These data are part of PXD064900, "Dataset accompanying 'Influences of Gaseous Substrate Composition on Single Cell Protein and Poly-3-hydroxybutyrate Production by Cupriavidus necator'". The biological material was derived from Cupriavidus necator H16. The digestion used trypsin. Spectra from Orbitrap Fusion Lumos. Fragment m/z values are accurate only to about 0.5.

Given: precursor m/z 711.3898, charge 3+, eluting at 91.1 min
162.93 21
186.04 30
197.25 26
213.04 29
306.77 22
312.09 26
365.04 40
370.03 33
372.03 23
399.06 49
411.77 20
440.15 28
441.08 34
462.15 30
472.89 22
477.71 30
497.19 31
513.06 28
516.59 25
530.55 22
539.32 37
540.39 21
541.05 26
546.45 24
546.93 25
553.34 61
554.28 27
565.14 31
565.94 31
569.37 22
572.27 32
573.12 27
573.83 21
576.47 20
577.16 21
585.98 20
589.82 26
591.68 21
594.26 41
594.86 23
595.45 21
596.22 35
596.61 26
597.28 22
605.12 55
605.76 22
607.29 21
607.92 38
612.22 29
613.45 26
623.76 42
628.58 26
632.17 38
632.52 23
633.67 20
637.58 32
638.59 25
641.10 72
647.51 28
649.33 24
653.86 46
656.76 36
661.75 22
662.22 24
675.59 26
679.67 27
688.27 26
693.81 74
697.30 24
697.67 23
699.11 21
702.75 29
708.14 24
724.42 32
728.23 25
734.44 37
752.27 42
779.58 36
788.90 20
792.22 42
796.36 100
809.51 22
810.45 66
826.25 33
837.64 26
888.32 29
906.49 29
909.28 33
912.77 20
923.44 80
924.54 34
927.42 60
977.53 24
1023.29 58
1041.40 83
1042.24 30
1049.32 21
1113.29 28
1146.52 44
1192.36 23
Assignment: NVKVLVVGNPANTNAYIAM(ox)K, probability 99%
Modified residues: oxidation on M19
Formula: C94H158N26O28S
Calculated monoisotopic mass: 2131.1460 Da
Share of listed intensity explained: 24%
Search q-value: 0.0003
Protein: Malate dehydrogenase (mdh, Q0K8F5)
Neutral mass: 2131.148 Da
Residues the ladder does not order: N1-V4, L5-V7, P10-A11, N14-A15, Y16-I17, A18-K20
Annotation: a2 (186.04), y3 (365.04), b4 (441.08), b9++ (462.15), b11++ (546.45), y11++ (605.12), y5 (641.10), b13++ (653.86), y12++ (662.22), b7 (752.27), b8 (809.51), y7 (826.25), b9-NH3 (906.49), b9 (923.44), b9 iso1 (924.54), y8 (927.42), y9 (1041.40), y9 iso1 (1042.24)